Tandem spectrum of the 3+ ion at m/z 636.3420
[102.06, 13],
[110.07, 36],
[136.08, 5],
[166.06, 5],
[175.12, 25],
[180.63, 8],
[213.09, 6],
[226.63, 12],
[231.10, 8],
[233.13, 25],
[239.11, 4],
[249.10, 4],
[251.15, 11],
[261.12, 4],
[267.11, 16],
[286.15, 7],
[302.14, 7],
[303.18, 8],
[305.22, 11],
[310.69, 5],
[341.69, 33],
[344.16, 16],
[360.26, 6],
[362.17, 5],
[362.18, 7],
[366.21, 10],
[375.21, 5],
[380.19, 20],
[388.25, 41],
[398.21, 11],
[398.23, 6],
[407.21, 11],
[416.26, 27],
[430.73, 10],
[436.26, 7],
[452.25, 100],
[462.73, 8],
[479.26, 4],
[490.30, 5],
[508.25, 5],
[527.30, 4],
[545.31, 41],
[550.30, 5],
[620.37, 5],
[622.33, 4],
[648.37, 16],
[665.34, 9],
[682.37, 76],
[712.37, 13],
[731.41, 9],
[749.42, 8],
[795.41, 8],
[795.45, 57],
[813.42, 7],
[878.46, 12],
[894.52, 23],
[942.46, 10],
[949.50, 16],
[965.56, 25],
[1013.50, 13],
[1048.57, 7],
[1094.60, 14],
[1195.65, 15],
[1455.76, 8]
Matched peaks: 452.25 = b(1); 682.37 = y(5); 795.45 = y(6); 545.31 = y(4); 110.07 = immonium H; 341.69 = y(5)++; 416.26 = y(3); 233.13 = internal PY-CO; 175.12 = y(1); 965.56 = y(8); 894.52 = y(7); 380.19 = internal IHE; 344.16 = internal PYT-H2O; 648.37 = b(3)-CH4SO; 267.11 = internal HE; 949.50 = b(6)-CH4SO; 1195.65 = y(10); 1094.60 = y(9); 102.06 = immonium E; 1013.50 = b(6); 712.37 = b(3); 878.46 = b(5)-CH4SO; 305.22 = cleaved tag; 251.15 = internal IH; 942.46 = b(5); 665.34 = y(5)-NH3; 303.18 = y(2); 231.10 = internal TE; 749.42 = b(4)-CH4SO; 795.41 = b(4)-H2O; 1455.76 = y(12); 286.15 = y(2)-NH3; 362.18 = internal IHE-H2O; 302.14 = internal TEA; 813.42 = b(4); 1048.57 = b(7)-CH4SO; 213.09 = internal TE-H2O; 398.23 = y(6)++; 508.25 = internal HEIQ; 362.17 = internal PYT; 136.08 = immonium Y; 261.12 = internal PY; 239.11 = internal HE-CO; 479.26 = internal VIHE; 249.10 = internal HE-H2O; 527.30 = y(4)-H2O
Candidate peptides:
1. (+304.21)-M(+15.99)PYTEAVIHEIQR (confident)
Modifications: a TMTpro tag on the N-terminus and oxidation on M1
Molecular formula: C78[13C]7H136N20[15N]2O25S
Precursor error: +5.2 ppm
Share of listed intensity explained: 83%
Bond coverage: 11 of 12
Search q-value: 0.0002
Observed mass: 1906.004 Da
Residues the ladder does not order: P2-Y3

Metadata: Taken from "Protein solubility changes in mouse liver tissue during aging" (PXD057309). Biological source: Mus musculus. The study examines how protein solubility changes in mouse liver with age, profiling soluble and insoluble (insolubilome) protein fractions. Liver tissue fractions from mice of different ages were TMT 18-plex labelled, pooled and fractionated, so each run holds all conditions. Recorded for this sample: run type: fraction series; material: liver; fraction: 40. Peptides were produced with trypsin as the protease. Mass spectrometer: Orbitrap Exploris 480. Fragmentation method: HCD.